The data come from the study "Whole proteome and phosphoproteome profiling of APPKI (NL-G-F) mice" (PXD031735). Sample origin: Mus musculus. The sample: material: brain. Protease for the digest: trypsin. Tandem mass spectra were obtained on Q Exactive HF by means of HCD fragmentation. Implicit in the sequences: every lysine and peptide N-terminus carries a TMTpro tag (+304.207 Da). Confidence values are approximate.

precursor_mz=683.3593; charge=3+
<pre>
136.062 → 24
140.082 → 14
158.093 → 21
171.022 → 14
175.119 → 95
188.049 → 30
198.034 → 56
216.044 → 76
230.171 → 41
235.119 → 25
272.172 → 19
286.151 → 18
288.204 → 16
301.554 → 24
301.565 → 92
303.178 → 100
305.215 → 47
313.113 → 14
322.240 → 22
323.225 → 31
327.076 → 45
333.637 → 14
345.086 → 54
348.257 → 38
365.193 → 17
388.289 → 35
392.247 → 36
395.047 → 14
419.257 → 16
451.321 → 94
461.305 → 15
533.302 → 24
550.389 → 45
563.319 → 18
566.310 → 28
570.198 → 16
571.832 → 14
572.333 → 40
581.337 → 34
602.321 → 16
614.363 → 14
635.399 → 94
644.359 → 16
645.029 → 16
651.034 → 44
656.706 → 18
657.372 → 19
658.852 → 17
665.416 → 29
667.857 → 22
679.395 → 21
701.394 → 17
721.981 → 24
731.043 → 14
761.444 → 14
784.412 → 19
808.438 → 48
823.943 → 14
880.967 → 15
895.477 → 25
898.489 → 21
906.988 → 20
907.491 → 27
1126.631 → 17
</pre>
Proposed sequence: SSSLEPQRGS[Phospho]PHLLR
Chance of being right: 99%
Modifications: phosphorylation on S10
Chemical formula: C78[13C]7H144N25[15N]2O29P
Calculated mass: 2047.0536 Da
Mass error: +1.2 ppm
Explained intensity: 22%
Backbone bonds with an ion: 7 of 14
From protein: Transmembrane and coiled-coil domains protein 2 (Tmcc2, Q80W04)
Residues: 180-194
Precursor neutral mass: 2047.056 Da
Identified fragments: y1 175.119, y5 635.399, b5 808.438, cleaved tag 305.215, b1 392.247, b3 566.310, y1-NH3 158.093, b4 679.395, y2 288.204, y7-H3PO4 761.444, y10-H3PO4++ 571.832